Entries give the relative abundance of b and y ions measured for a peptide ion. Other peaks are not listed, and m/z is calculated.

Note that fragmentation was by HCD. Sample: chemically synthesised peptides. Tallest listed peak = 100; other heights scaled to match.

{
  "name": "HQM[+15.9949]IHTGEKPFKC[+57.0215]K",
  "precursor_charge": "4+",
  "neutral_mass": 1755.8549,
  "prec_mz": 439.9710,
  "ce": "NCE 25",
  "ms2": [[147.113, 10, "y1"], [207.084, 3, "b3^2"], [266.125, 17, "b2"], [307.143, 16, "y2"], [332.155, 39, "b5^2"], [340.183, 64, "y5^2"], [365.527, 4, "y9^3"], [382.679, 8, "b6^2"], [392.526, 7, "b10^3"], [404.231, 19, "y6^2"], [411.190, 2, "b7^2"], [411.213, 14, "y10^3"], [413.160, 9, "b3"], [435.238, 18, "y3"], [441.549, 7, "b11^3"], [448.908, 3, "y11^3"], [475.711, 32, "b8^2"], [484.247, 10, "b12^3"], [497.263, 28, "y8^2"], [497.920, 9, "y12^3"], [526.244, 22, "b4"], [537.590, 33, "b13^3"], [539.759, 23, "b9^2"], [540.606, 17, "y13^3"], [547.787, 100, "y9^2"], [582.307, 16, "y4"], [616.316, 21, "y10^2"], [661.819, 2, "b11^2"], [663.303, 3, "b5"], [679.360, 34, "y5"], [725.867, 2, "b12^2"], [746.376, 2, "y12^2"]]
}

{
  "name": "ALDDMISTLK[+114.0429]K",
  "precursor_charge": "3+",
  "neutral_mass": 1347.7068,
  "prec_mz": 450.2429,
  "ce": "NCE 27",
  "ms2": [[147.113, 6, "y1"], [185.128, 27, "b2"], [251.671, 1, "y3^2"], [300.155, 5, "b3"], [302.195, 3, "y4^2"], [345.711, 5, "y5^2"], [389.251, 27, "y2"], [402.253, 3, "y6^2"], [415.182, 15, "b4"], [467.773, 4, "y7^2"], [502.335, 30, "y3"], [525.287, 1, "y8^2"], [546.223, 18, "b5"], [582.800, 5, "y9^2"], [603.382, 28, "y4"], [639.342, 2, "y10^2"], [659.307, 4, "b6"], [690.414, 100, "y5"], [803.499, 21, "y6"], [934.539, 3, "y7"]]
}